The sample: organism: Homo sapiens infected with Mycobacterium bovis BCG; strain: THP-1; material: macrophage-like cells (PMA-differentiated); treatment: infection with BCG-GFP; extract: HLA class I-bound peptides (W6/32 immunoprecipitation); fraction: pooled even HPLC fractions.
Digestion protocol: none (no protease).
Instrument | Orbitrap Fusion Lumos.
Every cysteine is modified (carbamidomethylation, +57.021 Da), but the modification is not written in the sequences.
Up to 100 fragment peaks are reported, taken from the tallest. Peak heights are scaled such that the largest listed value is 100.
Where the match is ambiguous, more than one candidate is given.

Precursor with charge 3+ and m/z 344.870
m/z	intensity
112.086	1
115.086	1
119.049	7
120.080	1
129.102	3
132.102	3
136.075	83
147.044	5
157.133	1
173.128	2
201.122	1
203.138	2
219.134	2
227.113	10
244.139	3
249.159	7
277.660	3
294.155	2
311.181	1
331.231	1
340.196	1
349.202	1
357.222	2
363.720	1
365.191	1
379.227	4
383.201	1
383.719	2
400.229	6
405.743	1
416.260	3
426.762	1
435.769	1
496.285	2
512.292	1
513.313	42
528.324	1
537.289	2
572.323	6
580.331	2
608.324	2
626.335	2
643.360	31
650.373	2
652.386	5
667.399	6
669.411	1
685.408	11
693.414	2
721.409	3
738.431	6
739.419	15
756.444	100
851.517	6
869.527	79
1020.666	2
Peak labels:
- 756.444: y7
- 136.075: imm Y
- 869.527: y8
- 513.313: y5
- 739.419: y7-17
- 249.159: a2
- 851.517: y8-18
- 738.431: y7-18
- 652.386: y6-17
- 244.139: int(SR)
- 416.260: y4
- 132.102: y1
- 357.222: int(LSR)
- 203.138: y2
- 496.285: y5-17
- 173.128: int(LS-28)
- 112.086: imm R-17
- 669.411: y6
- 201.122: int(LS)
- 311.181: int(RPG)
Top candidate: YLSRPGRAL
Probability: 0.99
Theoretical neutral mass: 1031.5876 Da
Explained intensity: 73%
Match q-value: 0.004
Neutral mass: 1031.588 Da
Residues whose order the peaks leave open: G6-R7